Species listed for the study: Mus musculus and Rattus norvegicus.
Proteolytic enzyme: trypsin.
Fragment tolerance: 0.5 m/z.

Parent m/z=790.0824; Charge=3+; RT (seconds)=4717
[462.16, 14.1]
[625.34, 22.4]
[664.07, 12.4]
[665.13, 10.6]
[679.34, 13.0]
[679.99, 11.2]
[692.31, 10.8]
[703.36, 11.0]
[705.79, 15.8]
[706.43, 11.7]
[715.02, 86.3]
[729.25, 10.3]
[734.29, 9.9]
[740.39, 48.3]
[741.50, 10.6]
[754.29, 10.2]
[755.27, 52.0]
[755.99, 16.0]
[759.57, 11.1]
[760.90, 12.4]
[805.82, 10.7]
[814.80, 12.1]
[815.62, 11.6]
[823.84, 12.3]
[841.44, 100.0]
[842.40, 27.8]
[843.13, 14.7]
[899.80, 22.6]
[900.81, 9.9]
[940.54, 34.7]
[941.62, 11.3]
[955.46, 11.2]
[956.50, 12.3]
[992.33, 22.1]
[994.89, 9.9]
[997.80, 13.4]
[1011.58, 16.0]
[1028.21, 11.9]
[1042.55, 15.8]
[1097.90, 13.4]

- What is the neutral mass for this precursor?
  2367.225 Da, which is the difference m/z − 1.00728 multiplied by 3.

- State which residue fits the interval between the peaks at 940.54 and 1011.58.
  That is a gap of 71.04, so it matches alanine (A) (residue mass 71.04).

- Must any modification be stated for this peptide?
  None to report.

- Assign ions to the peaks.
  - 841.44: y7
- 715.02: b13++
- 740.39: y6
- 940.54: y8
- 842.40: y7 isotope
- 899.80: y16++
- 625.34: y5
- 1011.58: y9
- 1042.55: b9
- 843.13: y15++
- 462.16: y4
- 997.80: b18++
- 1097.90: b20++
- 679.34: b12++
- 664.07: y12++
- 1028.21: y18++
- 941.62: y8 isotope
- 741.50: y6 isotope

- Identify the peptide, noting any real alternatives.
  SLLAWLDRSPFAAVTDYSVTR
How sure: 0.99

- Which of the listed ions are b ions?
  b9, b12, b13, b18 and b20.